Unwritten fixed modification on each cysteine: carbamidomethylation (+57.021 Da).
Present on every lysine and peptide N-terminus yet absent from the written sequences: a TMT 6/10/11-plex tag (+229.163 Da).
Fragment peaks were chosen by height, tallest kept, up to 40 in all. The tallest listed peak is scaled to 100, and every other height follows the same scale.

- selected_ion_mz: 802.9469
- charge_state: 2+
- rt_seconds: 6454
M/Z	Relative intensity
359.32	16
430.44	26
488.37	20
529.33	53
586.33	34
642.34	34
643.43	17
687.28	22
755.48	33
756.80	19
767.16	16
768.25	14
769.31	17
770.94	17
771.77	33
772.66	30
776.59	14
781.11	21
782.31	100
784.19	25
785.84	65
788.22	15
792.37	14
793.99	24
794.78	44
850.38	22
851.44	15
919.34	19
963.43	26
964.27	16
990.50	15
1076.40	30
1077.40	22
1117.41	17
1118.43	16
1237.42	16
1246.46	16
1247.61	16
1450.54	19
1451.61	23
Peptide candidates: {"EAVILYAQPSER": "very strong, 99%"}
Modifications: only the fixed ones
Molecular formula: C69[13C]4H118N17[15N]O22
Calculated monoisotopic mass: 1603.8773 Da
Error: +1.2 ppm
Intensity explained: 39%
Cleavages seen: 6 of 11
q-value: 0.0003
Species: Homo sapiens
Order taken from the database: A2-V3, A7-Q8, P9-R12
Fragment assignments: 488.37: y4; 687.28: y6; 850.38: y7; 963.43: y8; 1076.40: y9; 359.32: b1; 529.33: b3; 642.34: b4; 755.48: b5; 793.99: precursor-H2O²⁺; 794.78: precursor-NH3²⁺; 643.43: b4 isotope; 851.44: y7 isotope; 964.27: y8 isotope; 1077.40: y9 isotope

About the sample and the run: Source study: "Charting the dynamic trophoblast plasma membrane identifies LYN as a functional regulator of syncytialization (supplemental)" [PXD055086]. organism=Homo sapiens. Sample details: extract: streptavidin enrichment of proximity-biotinylated plasma membrane proteins. Digestion was done with trypsin. Fragmentation: CID; instrument: Orbitrap Fusion Lumos. Expect fragment mass errors of up to 0.5 m/z.